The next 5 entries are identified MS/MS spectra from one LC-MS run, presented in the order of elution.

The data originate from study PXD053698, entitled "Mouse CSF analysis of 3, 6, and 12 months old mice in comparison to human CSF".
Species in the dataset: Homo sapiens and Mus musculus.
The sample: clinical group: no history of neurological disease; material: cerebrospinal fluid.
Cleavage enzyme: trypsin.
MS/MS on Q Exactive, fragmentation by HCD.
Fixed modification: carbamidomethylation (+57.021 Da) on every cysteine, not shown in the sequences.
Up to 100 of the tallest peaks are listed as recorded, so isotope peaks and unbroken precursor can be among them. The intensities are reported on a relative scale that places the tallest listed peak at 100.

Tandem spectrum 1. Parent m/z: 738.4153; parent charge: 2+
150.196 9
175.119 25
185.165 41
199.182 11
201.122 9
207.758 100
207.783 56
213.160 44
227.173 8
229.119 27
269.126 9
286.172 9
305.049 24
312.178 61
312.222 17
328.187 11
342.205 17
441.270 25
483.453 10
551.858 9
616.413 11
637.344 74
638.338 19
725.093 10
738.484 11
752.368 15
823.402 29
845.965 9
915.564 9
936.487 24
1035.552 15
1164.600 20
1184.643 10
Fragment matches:
m/z 175.119: y1
m/z 185.165: a2
m/z 201.122: int VE-CO
m/z 213.160: b2
m/z 229.119: int VE
m/z 312.178: y2
m/z 328.187: int VEV
m/z 342.205: int LVE
m/z 441.270: b4
m/z 637.344: y5
m/z 752.368: y6
m/z 823.402: y7
m/z 936.487: y8
m/z 1035.552: y9
m/z 1164.600: y10
First choice: VLVEVLADPLDHR
Estimated confidence: 99%
Alternatives: none
Monoisotopic mass: 1474.8144 Da
Share of listed intensity explained: 56%
Backbone bonds with an ion: 9 of 12
Protein's organism: Homo sapiens

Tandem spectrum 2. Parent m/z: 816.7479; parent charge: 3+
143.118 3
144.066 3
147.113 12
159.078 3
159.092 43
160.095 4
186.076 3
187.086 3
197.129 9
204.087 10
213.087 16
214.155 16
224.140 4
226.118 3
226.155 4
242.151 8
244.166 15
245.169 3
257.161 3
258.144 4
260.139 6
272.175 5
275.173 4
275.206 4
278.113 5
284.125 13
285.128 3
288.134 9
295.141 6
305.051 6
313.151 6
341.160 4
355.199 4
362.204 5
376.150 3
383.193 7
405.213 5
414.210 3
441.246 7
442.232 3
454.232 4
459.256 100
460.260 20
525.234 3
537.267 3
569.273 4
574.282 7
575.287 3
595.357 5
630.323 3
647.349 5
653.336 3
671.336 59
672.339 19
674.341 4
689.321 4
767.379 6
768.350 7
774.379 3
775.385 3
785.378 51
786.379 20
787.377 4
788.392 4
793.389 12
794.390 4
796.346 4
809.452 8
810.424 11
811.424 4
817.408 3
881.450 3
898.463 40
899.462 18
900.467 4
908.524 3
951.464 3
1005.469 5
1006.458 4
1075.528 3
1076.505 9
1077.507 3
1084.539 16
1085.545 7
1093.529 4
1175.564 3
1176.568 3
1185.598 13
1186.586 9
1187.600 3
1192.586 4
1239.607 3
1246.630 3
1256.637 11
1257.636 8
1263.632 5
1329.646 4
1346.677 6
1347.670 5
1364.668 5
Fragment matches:
m/z 147.113: y1
m/z 159.092: imm W
m/z 160.095: imm W isotope
m/z 213.087: int PD
m/z 214.155: a2
m/z 224.140: b2-H2O
m/z 242.151: b2
m/z 257.161: y2-H2O
m/z 258.144: y2-NH3
m/z 260.139: int TW-CO
m/z 275.173: y2
m/z 278.113: int YN
m/z 284.125: int PDA
m/z 285.128: int PDA isotope
m/z 288.134: int TW
m/z 295.141: int PSQ-H2O
m/z 313.151: int PSQ
m/z 362.204: y3
m/z 376.150: int YPD
m/z 383.193: int PDAV
m/z 405.213: b3
m/z 441.246: y4-H2O
m/z 442.232: y4-NH3
m/z 454.232: b7++
m/z 459.256: y4
m/z 460.260: y4 isotope
m/z 525.234: int PDPSQ
m/z 569.273: int YNKY
m/z 574.282: y5
m/z 575.287: y5 isotope
m/z 630.323: b5-NH3
m/z 647.349: b5
m/z 653.336: y6-H2O
m/z 671.336: y6
m/z 672.339: y6 isotope
m/z 674.341: b12-NH3++
m/z 767.379: y7-H2O
m/z 768.350: y7-NH3
m/z 785.378: y7
m/z 786.379: y7 isotope
m/z 787.377: y7 2nd isotope
m/z 793.389: b6-NH3
m/z 794.390: b6-NH3 isotope
m/z 810.424: b6
m/z 811.424: b6 isotope
m/z 881.450: y8-NH3
m/z 898.463: y8
m/z 899.462: y8 isotope
m/z 900.467: y8 2nd isotope
m/z 1005.469: b8-NH3
m/z 1075.528: b9-H2O
m/z 1076.505: b9-NH3
m/z 1077.507: b9-NH3 isotope
m/z 1084.539: y9
m/z 1085.545: y9 isotope
m/z 1093.529: b9
m/z 1175.564: b10-NH3
m/z 1176.568: b10-NH3 isotope
m/z 1185.598: y10
m/z 1192.586: b10
m/z 1239.607: y11-NH3
m/z 1246.630: b11-NH3
m/z 1256.637: y11
m/z 1257.636: y11 isotope
m/z 1263.632: b11
m/z 1346.677: b12-H2O
m/z 1347.670: b12-H2O isotope
m/z 1364.668: b12
First choice: QLYNKYPDAVATWLNPDPSQK
Estimated confidence: 99%
Alternatives: none
Monoisotopic mass: 2447.2121 Da
Share of listed intensity explained: 83%
Backbone bonds with an ion: 17 of 20
Protein's organism: Homo sapiens

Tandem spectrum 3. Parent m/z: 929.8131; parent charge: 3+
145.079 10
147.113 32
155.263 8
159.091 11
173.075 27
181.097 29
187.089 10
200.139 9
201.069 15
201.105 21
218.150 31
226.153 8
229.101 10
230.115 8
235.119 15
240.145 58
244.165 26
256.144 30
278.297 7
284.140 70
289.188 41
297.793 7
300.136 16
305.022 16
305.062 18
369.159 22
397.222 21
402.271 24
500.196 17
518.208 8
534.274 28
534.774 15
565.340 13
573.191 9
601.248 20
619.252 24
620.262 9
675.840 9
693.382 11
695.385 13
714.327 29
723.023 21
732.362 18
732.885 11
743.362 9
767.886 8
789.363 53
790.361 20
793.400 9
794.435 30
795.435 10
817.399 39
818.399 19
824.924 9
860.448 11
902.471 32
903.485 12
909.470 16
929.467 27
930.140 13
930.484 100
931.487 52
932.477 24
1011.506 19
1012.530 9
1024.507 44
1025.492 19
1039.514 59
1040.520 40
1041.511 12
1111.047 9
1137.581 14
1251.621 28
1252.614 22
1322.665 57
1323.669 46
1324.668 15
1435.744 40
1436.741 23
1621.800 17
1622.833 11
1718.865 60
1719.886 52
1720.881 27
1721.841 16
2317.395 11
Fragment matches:
m/z 147.113: y1
m/z 159.091: imm W
m/z 200.139: y2-H2O
m/z 218.150: y2
m/z 289.188: y3
m/z 397.222: int PWI
m/z 402.271: y4
m/z 565.340: y5
m/z 693.382: y6
m/z 695.385: int PWIANI
m/z 794.435: y7
m/z 795.435: y7 isotope
m/z 817.399: b15-NH3++
m/z 909.470: y8
m/z 932.477: b9
m/z 1024.507: y9
m/z 1039.514: b19-NH3++
m/z 1137.581: y10
m/z 1251.621: y11
m/z 1252.614: y11 isotope
m/z 1322.665: y12
m/z 1323.669: y12 isotope
m/z 1324.668: y12 2nd isotope
m/z 1435.744: y13
m/z 1436.741: y13 isotope
m/z 1621.800: y14
m/z 1718.865: y15
First choice: MVVSMTLGLHPWIANIDDTQYLAAK
Estimated confidence: 99%
Alternatives: none
Monoisotopic mass: 2786.4135 Da
Share of listed intensity explained: 38%
Backbone bonds with an ion: 16 of 24
Protein's organism: Homo sapiens

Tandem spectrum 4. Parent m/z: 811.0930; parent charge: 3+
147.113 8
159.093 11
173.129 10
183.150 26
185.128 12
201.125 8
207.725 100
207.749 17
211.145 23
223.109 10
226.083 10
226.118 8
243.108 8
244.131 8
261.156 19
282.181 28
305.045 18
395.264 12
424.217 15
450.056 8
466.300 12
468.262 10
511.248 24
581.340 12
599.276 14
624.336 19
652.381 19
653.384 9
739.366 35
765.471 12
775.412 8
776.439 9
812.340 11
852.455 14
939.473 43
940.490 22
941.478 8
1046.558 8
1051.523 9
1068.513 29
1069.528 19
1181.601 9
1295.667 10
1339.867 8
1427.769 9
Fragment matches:
m/z 147.113: y1
m/z 159.093: imm W
m/z 173.129: int SI-CO
m/z 183.150: int PL-CO
m/z 185.128: b2
m/z 201.125: int SI
m/z 211.145: int PL
m/z 243.108: int NQ
m/z 244.131: y2-NH3
m/z 261.156: y2
m/z 282.181: b3
m/z 395.264: b4
m/z 424.217: y3
m/z 466.300: b5
m/z 468.262: int PLAW
m/z 511.248: y4
m/z 581.340: int PLAWI
m/z 624.336: y5
m/z 652.381: b6
m/z 653.384: b6 isotope
m/z 739.366: y6
m/z 765.471: b7
m/z 852.455: y7
m/z 939.473: y8
m/z 1068.513: y9
m/z 1181.601: y10
m/z 1295.667: y11
First choice: IAPLAWINQENLESIDLSYNK
Estimated confidence: 99%
Alternatives: none
Monoisotopic mass: 2430.2431 Da
Share of listed intensity explained: 60%
Backbone bonds with an ion: 17 of 20

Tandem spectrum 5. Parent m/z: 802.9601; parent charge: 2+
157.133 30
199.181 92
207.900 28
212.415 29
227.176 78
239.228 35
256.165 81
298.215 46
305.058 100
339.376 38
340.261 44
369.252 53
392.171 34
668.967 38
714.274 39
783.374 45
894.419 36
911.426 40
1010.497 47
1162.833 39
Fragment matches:
m/z 199.181: a2
m/z 227.176: b2
m/z 256.165: int LAA
m/z 298.215: int LLA
m/z 340.261: b3
m/z 369.252: int LLAA
m/z 783.374: y6
m/z 911.426: y7
m/z 1010.497: y8
First choice: LLLAALVQDYVQMK
Estimated confidence: 90%
Alternatives: none
Monoisotopic mass: 1603.9008 Da
Share of listed intensity explained: 54%
Backbone bonds with an ion: 5 of 13